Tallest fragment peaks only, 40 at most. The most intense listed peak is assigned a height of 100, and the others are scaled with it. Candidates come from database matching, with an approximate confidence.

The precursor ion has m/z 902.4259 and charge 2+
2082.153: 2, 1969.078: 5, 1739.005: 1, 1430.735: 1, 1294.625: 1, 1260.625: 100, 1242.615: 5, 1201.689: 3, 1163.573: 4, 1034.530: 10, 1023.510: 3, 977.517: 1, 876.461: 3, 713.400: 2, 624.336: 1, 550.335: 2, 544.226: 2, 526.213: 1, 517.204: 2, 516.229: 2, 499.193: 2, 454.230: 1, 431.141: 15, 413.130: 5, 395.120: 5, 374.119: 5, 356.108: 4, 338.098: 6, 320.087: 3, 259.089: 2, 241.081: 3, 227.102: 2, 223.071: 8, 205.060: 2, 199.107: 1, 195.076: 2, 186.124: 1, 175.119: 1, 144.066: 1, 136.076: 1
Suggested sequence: EEDVKHILEM[Oxidation]DSQSK (30%)
Precursor neutral mass: 1802.837 Da
Assignments: 374.119 (b3) | 356.108 (b3-H2O) | 241.081 (b2-H2O) | 259.089 (b2) | 1430.735 (y12)

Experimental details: The biological material was derived from Flavobacterium johnsoniae. Sample details: strain: CJ1827 (streptomycin-resistant derivative of ATCC 17061); material: cell lysate; medium: Casitone Yeast Extract (CYE); extract: anti-GFP co-immunoprecipitation after DSSO cross-linking. The digestion used trypsin. Spectrometer: Q Exactive Plus. The software merged each recognised isotope cluster into one peak at charge 1.